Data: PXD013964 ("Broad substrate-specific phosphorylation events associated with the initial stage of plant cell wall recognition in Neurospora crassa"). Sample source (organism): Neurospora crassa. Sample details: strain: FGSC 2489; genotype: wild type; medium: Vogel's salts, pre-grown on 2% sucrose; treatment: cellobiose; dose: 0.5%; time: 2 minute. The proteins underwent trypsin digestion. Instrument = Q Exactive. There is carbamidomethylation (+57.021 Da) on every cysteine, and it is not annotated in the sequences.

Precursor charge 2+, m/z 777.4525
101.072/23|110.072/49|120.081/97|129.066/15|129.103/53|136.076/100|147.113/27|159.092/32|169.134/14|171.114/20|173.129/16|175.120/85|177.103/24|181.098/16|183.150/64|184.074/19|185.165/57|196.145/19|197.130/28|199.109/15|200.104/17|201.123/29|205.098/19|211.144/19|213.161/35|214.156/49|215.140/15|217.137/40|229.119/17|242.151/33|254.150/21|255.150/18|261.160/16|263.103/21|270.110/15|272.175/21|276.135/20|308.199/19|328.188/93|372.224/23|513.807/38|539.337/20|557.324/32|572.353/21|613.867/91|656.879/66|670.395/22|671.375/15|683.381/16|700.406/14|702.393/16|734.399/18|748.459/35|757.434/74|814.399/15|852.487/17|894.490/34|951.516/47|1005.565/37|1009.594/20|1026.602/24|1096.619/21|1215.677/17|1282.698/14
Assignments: 175.120 y1, 185.165 a2, 213.161 b2, 328.188 b3, 513.807 y9²⁺, 557.324 y10²⁺, 613.867 y11²⁺, 671.375 y12²⁺, 1009.594 y9-NH3, 1026.602 y9, 1096.619 y10-NH3
Putative peptide: VIDISPTIAEAIRR (good)
Precursor error: -2.1 ppm | Intensity explained: 25% | Order not fixed by the main ion series: V1-I2, P6-R13